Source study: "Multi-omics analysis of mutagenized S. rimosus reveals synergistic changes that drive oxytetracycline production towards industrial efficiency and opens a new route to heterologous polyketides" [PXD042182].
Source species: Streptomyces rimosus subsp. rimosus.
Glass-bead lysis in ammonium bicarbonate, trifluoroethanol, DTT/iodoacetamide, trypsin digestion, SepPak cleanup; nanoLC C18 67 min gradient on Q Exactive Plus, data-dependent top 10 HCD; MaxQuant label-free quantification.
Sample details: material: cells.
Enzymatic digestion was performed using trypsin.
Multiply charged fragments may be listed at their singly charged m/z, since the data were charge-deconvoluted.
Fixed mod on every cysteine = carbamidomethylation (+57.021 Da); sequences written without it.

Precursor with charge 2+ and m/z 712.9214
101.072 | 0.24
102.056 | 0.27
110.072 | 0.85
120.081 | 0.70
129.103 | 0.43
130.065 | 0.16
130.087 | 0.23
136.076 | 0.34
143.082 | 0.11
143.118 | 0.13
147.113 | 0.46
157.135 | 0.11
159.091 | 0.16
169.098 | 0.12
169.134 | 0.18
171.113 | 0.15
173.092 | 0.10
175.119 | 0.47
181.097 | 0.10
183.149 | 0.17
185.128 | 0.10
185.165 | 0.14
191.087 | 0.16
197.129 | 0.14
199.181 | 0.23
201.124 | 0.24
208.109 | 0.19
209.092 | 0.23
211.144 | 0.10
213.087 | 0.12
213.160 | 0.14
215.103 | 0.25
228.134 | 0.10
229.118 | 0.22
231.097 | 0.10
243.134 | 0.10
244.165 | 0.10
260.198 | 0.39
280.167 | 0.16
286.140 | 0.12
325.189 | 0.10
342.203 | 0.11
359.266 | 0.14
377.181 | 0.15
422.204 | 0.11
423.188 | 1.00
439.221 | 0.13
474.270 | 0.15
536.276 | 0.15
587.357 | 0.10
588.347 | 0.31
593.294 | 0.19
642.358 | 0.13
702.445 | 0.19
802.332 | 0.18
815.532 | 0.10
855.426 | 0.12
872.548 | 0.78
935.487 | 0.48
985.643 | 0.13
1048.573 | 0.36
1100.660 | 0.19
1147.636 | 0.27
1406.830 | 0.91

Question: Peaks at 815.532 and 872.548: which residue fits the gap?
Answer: Gap of 57.016 observed, consistent with residue mass 57.021 for glycine (G).

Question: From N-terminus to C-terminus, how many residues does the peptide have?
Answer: Residues: 13.

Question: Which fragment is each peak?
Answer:
y1 147.113
y2 260.198
y3 359.266
y6 702.445
y7 815.532
y8 872.548
y10 1100.660
b3 325.189
y1-H2O 129.103
y1-NH3 130.087
b2-H2O 208.109
b2-NH3 209.092
b4-H2O 422.204
b4-NH3 423.188
b5-NH3 536.276
b6-NH3 593.294
b9-H2O 935.487
b10-H2O 1048.573
b11-H2O 1147.636
a1 101.072
internal DLG 286.140
internal EIV 342.203
imm(E) 102.056

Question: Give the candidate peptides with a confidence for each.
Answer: QPVDLGLTEIVLK
Confidence in the match: 0.99
Alternative assignments: none

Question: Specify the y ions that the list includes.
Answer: y1, y2, y3, y6, y7, y8 and y10.

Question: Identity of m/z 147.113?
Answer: The peak at m/z 147.113 belongs to y1, i.e. the last residue (K), charge 1+.